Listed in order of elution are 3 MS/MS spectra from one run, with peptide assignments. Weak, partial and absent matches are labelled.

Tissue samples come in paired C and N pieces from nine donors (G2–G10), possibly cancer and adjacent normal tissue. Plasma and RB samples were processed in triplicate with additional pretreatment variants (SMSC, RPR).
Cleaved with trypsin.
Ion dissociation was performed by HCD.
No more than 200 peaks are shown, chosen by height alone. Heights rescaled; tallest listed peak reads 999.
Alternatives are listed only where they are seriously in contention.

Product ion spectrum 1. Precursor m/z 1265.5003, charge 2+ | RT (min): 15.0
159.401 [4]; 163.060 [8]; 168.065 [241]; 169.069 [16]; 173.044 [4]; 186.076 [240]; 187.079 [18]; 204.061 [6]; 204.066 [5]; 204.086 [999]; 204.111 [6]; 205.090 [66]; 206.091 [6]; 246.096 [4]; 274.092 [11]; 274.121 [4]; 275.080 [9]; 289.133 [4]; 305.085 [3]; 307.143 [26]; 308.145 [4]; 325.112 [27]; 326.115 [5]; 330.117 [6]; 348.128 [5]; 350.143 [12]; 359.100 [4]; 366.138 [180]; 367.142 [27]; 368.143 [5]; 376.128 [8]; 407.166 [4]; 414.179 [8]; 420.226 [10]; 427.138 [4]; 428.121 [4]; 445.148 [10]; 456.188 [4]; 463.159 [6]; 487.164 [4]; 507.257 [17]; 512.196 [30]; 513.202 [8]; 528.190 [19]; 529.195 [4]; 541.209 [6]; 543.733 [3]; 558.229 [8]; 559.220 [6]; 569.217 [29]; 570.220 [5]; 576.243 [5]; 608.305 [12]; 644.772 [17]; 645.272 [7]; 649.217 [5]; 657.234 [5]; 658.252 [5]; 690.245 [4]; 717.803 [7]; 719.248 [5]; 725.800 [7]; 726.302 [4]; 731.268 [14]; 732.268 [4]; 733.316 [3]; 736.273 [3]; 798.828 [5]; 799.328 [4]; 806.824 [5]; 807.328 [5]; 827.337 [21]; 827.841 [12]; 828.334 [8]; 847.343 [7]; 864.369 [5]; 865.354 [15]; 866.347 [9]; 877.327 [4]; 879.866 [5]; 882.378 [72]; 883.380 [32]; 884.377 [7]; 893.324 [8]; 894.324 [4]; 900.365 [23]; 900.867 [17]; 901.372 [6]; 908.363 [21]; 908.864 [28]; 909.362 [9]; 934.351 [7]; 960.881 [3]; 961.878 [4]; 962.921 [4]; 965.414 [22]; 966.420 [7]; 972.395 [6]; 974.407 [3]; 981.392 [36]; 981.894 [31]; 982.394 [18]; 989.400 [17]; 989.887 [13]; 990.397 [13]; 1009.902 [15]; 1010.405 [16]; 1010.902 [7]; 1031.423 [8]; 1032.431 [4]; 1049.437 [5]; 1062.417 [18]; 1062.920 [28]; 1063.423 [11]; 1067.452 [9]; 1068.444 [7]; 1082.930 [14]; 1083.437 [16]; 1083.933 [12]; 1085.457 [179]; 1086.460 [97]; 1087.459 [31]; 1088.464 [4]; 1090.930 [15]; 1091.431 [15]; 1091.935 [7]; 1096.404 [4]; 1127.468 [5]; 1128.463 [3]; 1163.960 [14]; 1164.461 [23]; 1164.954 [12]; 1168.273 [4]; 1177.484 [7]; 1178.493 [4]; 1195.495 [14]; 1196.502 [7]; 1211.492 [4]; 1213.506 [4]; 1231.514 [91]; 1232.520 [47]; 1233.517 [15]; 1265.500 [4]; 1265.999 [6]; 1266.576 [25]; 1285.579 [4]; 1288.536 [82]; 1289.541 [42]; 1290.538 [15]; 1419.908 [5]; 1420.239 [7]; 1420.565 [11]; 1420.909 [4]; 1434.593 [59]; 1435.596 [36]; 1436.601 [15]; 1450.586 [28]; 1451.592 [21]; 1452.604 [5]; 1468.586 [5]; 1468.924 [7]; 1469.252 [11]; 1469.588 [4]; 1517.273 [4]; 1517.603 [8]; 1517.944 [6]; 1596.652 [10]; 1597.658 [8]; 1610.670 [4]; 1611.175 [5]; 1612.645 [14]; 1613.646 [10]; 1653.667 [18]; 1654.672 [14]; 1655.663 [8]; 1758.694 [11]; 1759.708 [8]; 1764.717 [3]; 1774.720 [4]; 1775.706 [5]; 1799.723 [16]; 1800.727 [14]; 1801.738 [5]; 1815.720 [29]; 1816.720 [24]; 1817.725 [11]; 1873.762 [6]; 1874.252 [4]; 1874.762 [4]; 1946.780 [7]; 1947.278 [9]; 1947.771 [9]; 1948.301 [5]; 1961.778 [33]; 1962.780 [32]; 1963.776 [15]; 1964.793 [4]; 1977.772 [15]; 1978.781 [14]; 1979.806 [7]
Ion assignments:
168.065	oxonium HexNAc-2H2O
169.069	oxonium HexNAc-2H2O isotope
186.076	oxonium HexNAc-H2O
187.079	oxonium HexNAc-H2O isotope
204.086	oxonium HexNAc
205.090	oxonium HexNAc isotope
206.091	oxonium HexNAc 2nd isotope
274.121	int. LC(cam)
289.133	y2-H2O
307.143	y2
308.145	y2 isotope
366.138	oxonium HexHexNAc
367.142	oxonium HexHexNAc isotope
368.143	oxonium HexHexNAc 2nd isotope
420.226	y3
507.257	y4
512.196	oxonium HexHexNAcFuc
513.202	oxonium HexHexNAcFuc isotope
528.190	oxonium Hex2HexNAc
529.195	oxonium Hex2HexNAc isotope
608.305	y5
644.772	Y2++
645.272	Y2++ isotope
882.378	Y0
883.380	Y0 isotope
884.377	Y0 2nd isotope
1085.457	Y1
1086.460	Y1 isotope
1087.459	Y1 2nd isotope
1088.464	Y1 3rd isotope
1231.514	Y1+Fuc
1232.520	Y1+Fuc isotope
1233.517	Y1+Fuc 2nd isotope
1265.500	parent++
1265.999	parent++ isotope
1288.536	Y2
1289.541	Y2 isotope
1290.538	Y2 2nd isotope
1434.593	Y2+Fuc
1435.596	Y2+Fuc isotope
1436.601	Y2+Fuc 2nd isotope
1450.586	Y3
1451.592	Y3 isotope
1452.604	Y3 2nd isotope
1612.645	Y4
1613.646	Y4 isotope
Top candidate: C(cam)N(HexNAc5Hex3Fuc1)TSLC(cam)K - 90%

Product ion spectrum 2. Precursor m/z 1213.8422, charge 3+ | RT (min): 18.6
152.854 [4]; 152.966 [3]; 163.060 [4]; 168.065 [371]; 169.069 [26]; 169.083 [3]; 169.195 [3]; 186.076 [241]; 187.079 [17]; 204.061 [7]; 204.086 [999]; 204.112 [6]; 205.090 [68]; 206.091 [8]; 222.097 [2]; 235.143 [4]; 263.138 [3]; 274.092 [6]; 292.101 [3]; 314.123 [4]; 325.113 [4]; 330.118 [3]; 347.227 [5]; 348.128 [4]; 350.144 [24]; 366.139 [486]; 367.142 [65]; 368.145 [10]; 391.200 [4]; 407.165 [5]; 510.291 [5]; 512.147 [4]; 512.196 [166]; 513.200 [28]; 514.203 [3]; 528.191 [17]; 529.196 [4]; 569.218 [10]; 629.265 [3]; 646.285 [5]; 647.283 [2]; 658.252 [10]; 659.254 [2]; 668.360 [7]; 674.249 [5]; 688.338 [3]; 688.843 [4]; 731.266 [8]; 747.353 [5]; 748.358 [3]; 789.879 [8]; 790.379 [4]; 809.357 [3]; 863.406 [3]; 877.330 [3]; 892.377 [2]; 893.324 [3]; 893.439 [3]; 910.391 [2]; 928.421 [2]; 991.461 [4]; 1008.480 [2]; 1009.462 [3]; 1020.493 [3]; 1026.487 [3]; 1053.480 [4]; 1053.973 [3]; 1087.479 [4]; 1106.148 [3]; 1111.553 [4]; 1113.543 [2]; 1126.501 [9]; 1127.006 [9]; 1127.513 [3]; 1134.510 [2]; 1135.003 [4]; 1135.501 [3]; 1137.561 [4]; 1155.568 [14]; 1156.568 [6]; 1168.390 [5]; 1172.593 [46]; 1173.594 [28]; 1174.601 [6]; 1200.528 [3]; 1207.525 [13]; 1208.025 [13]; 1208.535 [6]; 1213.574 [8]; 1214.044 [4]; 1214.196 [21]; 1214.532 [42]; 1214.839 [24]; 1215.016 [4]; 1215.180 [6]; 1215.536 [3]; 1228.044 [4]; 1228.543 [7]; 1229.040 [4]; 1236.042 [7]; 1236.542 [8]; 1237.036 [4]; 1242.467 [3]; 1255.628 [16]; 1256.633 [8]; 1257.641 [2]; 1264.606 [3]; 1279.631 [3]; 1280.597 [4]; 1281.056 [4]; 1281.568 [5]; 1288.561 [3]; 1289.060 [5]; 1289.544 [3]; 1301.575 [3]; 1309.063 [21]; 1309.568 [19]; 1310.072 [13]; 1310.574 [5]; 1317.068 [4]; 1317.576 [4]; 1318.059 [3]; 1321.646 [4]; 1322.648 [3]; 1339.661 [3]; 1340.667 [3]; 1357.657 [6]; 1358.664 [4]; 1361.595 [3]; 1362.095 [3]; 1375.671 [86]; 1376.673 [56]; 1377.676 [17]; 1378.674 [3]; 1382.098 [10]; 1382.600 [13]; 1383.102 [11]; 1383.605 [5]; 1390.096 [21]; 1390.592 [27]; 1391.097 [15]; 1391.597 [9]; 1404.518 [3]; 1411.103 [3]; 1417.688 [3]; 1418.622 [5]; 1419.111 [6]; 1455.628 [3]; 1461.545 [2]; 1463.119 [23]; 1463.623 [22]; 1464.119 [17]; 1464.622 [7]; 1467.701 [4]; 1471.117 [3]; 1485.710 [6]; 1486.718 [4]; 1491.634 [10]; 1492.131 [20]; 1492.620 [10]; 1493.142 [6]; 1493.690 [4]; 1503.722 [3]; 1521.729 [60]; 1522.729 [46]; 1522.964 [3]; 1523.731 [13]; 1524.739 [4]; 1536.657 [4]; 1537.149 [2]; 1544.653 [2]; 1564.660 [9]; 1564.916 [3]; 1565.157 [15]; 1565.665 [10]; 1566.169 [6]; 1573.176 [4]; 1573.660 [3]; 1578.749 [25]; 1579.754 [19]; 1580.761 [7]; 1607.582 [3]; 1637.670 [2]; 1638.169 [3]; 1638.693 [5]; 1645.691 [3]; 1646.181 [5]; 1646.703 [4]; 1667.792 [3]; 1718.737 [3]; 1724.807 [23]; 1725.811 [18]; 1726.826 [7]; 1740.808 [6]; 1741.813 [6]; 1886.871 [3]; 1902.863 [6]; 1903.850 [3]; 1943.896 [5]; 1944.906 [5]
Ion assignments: -
Top candidate: no reliable match

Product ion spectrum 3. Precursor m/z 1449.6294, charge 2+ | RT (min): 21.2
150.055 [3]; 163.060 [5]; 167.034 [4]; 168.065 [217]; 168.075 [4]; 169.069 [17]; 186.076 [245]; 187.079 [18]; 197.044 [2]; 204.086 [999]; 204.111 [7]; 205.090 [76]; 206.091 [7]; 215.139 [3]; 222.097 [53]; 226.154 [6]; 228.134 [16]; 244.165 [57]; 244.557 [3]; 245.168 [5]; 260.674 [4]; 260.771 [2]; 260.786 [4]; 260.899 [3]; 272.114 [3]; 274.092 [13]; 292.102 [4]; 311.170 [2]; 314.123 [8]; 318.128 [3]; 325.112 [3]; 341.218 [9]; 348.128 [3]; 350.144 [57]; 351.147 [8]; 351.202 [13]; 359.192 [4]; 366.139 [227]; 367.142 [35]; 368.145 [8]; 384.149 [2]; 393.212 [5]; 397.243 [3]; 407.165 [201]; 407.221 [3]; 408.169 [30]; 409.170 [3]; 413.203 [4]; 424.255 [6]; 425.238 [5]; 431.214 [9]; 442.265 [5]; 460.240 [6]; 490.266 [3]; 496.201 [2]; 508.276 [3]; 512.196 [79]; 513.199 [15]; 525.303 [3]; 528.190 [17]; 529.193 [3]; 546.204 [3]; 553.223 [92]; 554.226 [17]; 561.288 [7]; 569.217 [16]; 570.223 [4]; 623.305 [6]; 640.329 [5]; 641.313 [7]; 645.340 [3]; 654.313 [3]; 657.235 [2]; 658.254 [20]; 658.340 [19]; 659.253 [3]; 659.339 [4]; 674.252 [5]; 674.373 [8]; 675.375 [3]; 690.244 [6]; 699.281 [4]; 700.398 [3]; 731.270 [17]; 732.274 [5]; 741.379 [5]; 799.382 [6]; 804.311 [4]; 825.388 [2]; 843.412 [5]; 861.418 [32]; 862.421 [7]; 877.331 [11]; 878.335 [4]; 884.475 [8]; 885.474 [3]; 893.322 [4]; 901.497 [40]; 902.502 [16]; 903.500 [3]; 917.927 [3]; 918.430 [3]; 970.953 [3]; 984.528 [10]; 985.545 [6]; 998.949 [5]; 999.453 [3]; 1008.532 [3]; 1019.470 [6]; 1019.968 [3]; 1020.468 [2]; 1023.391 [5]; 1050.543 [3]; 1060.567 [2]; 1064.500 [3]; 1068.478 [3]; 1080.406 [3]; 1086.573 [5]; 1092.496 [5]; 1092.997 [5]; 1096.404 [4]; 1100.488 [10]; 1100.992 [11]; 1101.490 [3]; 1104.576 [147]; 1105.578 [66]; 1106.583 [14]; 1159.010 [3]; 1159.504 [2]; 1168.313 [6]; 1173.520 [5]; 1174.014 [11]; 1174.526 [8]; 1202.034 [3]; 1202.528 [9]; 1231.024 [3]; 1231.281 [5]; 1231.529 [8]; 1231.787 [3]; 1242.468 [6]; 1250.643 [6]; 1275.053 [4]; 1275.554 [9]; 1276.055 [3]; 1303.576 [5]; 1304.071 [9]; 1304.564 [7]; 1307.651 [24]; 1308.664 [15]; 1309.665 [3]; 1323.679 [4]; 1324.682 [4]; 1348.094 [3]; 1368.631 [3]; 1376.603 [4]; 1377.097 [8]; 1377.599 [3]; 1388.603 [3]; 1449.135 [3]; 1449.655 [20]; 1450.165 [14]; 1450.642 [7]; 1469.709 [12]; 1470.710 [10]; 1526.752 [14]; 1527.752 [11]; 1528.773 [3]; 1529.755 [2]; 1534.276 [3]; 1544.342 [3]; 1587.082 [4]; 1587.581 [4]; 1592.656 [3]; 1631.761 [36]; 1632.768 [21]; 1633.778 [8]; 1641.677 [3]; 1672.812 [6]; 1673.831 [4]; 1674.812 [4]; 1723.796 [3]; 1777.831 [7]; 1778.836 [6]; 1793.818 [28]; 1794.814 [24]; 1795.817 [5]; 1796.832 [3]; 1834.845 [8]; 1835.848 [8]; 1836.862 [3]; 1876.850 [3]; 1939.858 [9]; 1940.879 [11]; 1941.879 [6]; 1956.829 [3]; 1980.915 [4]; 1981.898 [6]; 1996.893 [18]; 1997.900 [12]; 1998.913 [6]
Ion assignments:
168.065	oxonium HexNAc-2H2O
169.069	oxonium HexNAc-2H2O isotope
186.076	oxonium HexNAc-H2O
187.079	oxonium HexNAc-H2O isotope
204.086	oxonium HexNAc
205.090	oxonium HexNAc isotope
206.091	oxonium HexNAc 2nd isotope
215.139	int. LT
226.154	y2-H2O
228.134	b2
244.165	y2
245.168	y2 isotope
318.128	int. TTD
366.139	oxonium HexHexNAc
367.142	oxonium HexHexNAc isotope
368.145	oxonium HexHexNAc 2nd isotope
431.214	int. LTTD
512.196	oxonium HexHexNAcFuc
513.199	oxonium HexHexNAcFuc isotope
528.190	oxonium Hex2HexNAc
529.193	oxonium Hex2HexNAc isotope
658.340	b6
659.339	b6 isotope
901.497	Y0
902.502	Y0 isotope
903.500	Y0 2nd isotope
1104.576	Y1
1105.578	Y1 isotope
1106.583	Y1 2nd isotope
1307.651	Y2
1308.664	Y2 isotope
1309.665	Y2 2nd isotope
1469.709	Y3
1470.710	Y3 isotope
1631.761	Y4
1632.768	Y4 isotope
1633.778	Y4 2nd isotope
1793.818	Y5
1794.814	Y5 isotope
1795.817	Y5 2nd isotope
1796.832	Y5 3rd isotope
Top candidate: LNLTTDPK with an N-glycan of about 1997 Da, composition not settled - 90%